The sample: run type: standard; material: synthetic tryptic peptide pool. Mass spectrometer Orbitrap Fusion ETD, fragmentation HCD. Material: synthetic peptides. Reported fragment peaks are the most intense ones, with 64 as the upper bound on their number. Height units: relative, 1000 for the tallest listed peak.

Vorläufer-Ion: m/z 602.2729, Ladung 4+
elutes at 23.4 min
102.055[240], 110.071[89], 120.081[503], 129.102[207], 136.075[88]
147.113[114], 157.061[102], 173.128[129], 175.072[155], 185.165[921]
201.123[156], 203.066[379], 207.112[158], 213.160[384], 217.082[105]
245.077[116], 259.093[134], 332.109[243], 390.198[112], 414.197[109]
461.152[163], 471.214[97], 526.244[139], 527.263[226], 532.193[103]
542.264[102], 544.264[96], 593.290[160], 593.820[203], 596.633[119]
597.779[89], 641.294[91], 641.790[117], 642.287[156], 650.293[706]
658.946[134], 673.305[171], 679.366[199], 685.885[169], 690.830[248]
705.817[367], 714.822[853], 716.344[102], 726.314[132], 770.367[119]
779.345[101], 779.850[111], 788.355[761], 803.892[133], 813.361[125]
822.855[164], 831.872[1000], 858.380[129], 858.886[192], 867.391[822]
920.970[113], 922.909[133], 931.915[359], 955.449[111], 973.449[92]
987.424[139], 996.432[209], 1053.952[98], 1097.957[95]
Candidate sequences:
1. VLSDEEASFESEQANKDHNEK | 99%
Modifications: none
Theoretical neutral mass: 2405.0619 Da
Precursor error: +0.3 ppm
Share of listed intensity explained: 80%
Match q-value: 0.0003
Neutral mass: 2405.062 Da
Cleavage: one end was not made by the enzyme
Peak annotations: 102.055 E immonium, 110.071 H immonium, 120.081 F immonium, 129.102 y1-H2O+, 147.113 y1+, 173.128 LS-CO internal, 175.072 SD-CO internal, 185.165 a2+, 201.123 LS internal, 203.066 SD internal, 213.160 b2+, 217.082 ES internal, 245.077 DE internal, 259.093 EE internal, 332.109 SDE internal, 390.198 y3+, 461.152 SDEE internal, 526.244 b5-H2O+, 527.263 y4+, 542.264 y9++, 544.264 b5+, 597.779 precursor-H2O++++, 641.294 y11-H2O++, 641.790 y11-NH3++, 642.287 y5+, 650.293 y11++, 673.305 b6+, 705.817 y12-H2O++, 714.822 y12++, 779.345 y13-H2O++, 779.850 y13-NH3++, 788.355 y13++, 813.361 b8-H2O+, 831.872 y14++, 858.380 y15-H2O++, 858.886 y15-NH3++, 867.391 y15++, 922.909 y16-H2O++, 931.915 y16++, 955.449 y8+, 987.424 y17-H2O++, 996.432 y17++, 1053.952 y18++